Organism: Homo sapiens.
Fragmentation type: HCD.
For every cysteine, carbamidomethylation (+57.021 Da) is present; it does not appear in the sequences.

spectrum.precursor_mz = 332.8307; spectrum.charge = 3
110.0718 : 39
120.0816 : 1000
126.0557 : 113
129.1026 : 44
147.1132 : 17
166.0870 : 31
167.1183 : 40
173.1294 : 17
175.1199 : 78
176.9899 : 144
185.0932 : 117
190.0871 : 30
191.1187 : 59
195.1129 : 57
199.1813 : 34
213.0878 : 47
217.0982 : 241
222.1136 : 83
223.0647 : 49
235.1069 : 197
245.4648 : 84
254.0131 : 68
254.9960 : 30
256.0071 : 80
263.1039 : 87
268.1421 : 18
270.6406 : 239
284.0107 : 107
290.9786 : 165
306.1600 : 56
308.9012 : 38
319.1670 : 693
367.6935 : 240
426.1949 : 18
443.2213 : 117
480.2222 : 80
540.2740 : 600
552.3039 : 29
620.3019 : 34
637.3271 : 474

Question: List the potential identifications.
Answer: FDPPPHMR [0.99]

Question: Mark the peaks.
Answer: 175.1199 is y1 +R, 306.1600 is y2 +M, 443.2213 is y3 +H, 222.1136 is y3^2, 540.2740 is y4 +P, 270.6406 is y4^2, 637.3271 is y5 +P, 319.1670 is y5^2, 367.6935 is y6^2 +P, 245.4648 is y6^3, 263.1039 is b2 +FD, 426.1949 is y3-NH3, 620.3019 is y5-NH3, 235.1069 is a2, 167.1183 is int PP-CO, 185.0932 is int DP-CO, 195.1129 is int PP, 213.0878 is int DP, 110.0718 is imm. H, 120.0816 is imm. F